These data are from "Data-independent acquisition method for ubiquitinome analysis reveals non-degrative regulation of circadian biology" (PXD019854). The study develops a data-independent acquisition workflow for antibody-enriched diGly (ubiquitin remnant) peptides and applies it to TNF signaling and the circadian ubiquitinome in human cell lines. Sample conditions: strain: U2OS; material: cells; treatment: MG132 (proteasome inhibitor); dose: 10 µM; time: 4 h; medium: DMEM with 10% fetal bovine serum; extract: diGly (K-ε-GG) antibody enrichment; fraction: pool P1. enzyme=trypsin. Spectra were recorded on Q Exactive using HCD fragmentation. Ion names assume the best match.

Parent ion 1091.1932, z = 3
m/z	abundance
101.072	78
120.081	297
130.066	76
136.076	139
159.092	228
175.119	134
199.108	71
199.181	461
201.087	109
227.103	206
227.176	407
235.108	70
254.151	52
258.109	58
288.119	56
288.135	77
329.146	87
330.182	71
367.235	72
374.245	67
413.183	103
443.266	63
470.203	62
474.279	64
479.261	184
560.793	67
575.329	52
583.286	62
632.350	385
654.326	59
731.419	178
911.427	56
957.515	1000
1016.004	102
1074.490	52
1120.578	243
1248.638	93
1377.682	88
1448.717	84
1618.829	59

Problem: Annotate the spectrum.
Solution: y8 = 957.515; a2 = 199.181; b2 = 227.176; y5 = 632.350; Imm-F = 120.081; y9 = 1120.578; Imm-W = 159.092; int PE = 227.103; y8^2 = 479.261; y6 = 731.419; Imm-Y = 136.076; y1 = 175.119; int AE = 201.087; int WPE = 413.183; y17^2 = 1016.004; y10 = 1248.638; y11 = 1377.682; int AEQ = 329.146; y12 = 1448.717; Imm-Q = 101.072; int PE-CO = 199.108; int FS = 235.108; y9^2 = 560.793; b3 = 374.245; y3 = 474.279; b4-H2O = 443.266; int PEWGL = 583.286; int PEWG = 470.203; int PEWGLA = 654.326; y14 = 1618.829; int EQ = 258.109; int SAE = 288.119; y4 = 575.329

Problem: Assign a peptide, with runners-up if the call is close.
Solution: LLFSAESFC[Carbamidomethyl]WPEWGLAEQYPEVGTGK[GG]R - very strong, 99%

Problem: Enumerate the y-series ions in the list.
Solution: y1, y3, y4, y5, y6, y8, y9, y10, y11, y12, y14 and y17.

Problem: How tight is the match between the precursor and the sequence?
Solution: Error +4.1 ppm vs. calculated m/z 1091.1888.

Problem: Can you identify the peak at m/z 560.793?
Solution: The signal at m/z 560.793 is annotated y9^2: the last 9 residues (YPEVGTGKR), charge 2+.

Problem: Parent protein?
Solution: Multifunctional procollagen lysine hydroxylase and glycosyltransferase LH3 (PLOD3, O60568), residues 136 to 162.